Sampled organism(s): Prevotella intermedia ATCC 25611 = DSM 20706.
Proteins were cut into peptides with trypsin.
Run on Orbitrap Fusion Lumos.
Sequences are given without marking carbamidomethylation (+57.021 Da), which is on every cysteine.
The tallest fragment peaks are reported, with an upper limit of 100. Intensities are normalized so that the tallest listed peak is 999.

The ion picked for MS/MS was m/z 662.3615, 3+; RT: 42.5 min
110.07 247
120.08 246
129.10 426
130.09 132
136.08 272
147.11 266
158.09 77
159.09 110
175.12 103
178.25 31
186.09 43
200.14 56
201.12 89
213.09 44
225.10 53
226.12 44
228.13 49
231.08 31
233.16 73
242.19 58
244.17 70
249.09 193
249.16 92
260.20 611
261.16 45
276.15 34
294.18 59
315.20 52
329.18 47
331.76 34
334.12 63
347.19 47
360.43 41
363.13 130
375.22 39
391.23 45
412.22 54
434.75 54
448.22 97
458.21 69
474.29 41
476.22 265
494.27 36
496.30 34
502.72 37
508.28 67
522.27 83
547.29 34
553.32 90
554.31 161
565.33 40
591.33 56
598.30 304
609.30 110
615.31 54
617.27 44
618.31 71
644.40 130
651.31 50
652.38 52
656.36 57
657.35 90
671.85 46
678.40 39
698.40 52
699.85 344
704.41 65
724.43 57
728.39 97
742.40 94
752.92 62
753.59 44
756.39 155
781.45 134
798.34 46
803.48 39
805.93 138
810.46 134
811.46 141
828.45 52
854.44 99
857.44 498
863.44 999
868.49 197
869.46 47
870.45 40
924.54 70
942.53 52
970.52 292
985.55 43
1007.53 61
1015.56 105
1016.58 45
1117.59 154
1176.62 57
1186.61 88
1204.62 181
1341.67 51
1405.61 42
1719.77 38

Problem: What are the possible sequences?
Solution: IREESLELFSHGLVDLK [almost certain]

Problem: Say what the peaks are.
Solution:
imm. H	110.07
imm. F	120.08
y1-H2O	129.10
y1-NH3	130.09
y1	147.11
int. SL	201.12
int. SH	225.10
int. LF-CO	233.16
y2-H2O	242.19
y2	260.20
int. LF	261.16
y3	375.22
y7++	391.23
y8++	434.75
y4	474.29
y9++	508.28
b5	615.31
y6	644.40
parent-H2O+++	656.36
b12++	699.85
b6	728.39
b13++	756.39
y7	781.45
b14++	805.93
b15-H2O++	854.44
b7	857.44
b15++	863.44
y8	868.49
a8	942.53
b8	970.52
y9	1015.56
b9	1117.59
a10	1176.62
b10-H2O	1186.61
b10	1204.62
b11	1341.67

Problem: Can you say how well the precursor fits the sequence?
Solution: Calculated m/z 662.3616 implies an error of -0.1 ppm.

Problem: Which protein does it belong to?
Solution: Biosynthetic arginine decarboxylase (speA, A0A246EVF7), residues 399 to 415.

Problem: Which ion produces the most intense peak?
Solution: Peak m/z 863.44 -> b15++: the first 15 residues (IREESLELFSHGLVD), charge 2+.